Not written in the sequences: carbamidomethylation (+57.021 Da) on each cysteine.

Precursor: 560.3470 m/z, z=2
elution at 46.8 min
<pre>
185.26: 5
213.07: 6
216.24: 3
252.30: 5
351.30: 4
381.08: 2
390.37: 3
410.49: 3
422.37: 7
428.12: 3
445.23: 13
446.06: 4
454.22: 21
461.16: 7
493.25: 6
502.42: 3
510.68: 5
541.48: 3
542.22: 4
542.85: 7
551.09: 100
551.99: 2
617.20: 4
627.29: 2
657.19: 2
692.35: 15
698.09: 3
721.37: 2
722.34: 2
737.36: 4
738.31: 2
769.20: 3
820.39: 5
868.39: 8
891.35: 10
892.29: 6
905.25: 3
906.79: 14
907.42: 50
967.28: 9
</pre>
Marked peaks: {"y3+": 351.30, "y4+": 422.37, "y5+": 493.25, "y7+": 692.35, "y8+": 820.39, "y9+": 907.42, "y9++": 454.22, "y10++": 510.68, "b2+": 213.07, "b4+": 428.12, "b6+": 627.29, "b8+": 769.20, "b9+": 868.39, "b10+": 967.28, "y9-H2O++": 445.23, "parent-H2O++": 551.09}
What it could be:
- VLSQQAAAVVK(+6.02) (confident, 99%)
Mods: a heavy SILAC label on K11; Formula: C43[13C]6H88N14O15; Monoisotopic mass: 1118.6755 Da; Mass error: +3.5 ppm; Matched intensity: 71%; Backbone bonds with an ion: 9 of 10; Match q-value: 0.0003; Species: Mus musculus; Neutral mass: 1118.679 Da; Stretches of unproven order: Q5-A6

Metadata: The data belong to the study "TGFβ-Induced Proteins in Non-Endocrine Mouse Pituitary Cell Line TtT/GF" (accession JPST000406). The sample was taken from Mus musculus. Experimental condition: strain: TtT/GF; material: cultured cells; silac mix: vehicle (light) and SB431542 TGFβ receptor I inhibitor (heavy); fraction: fraction 23. Digestion protease: trypsin. Measured on LTQ Orbitrap. Fragments were measured at unit resolution, so match them within 0.5 m/z.